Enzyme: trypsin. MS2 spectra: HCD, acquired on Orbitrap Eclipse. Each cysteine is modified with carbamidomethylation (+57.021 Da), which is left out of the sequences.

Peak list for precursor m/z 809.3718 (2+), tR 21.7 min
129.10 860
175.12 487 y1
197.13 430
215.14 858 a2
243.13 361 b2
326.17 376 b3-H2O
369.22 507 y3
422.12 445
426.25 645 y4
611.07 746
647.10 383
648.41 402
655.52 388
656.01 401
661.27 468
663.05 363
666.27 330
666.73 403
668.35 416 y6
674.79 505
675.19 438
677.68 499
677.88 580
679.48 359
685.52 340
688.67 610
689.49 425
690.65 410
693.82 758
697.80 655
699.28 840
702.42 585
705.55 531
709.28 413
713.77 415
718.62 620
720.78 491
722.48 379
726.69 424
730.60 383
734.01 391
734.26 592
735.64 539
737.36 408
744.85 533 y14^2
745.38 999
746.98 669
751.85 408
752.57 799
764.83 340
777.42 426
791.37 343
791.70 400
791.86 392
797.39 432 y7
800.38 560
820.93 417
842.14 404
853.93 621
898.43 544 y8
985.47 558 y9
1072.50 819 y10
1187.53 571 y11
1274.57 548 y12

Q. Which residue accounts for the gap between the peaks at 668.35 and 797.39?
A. The spacing of 129.04 matches glutamate (E), whose residue mass is 129.04.

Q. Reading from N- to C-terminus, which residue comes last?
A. Arginine [R].

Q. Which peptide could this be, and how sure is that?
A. ELTSDSSTENQGPPR
Conf.: 0.99
Other possibilities: none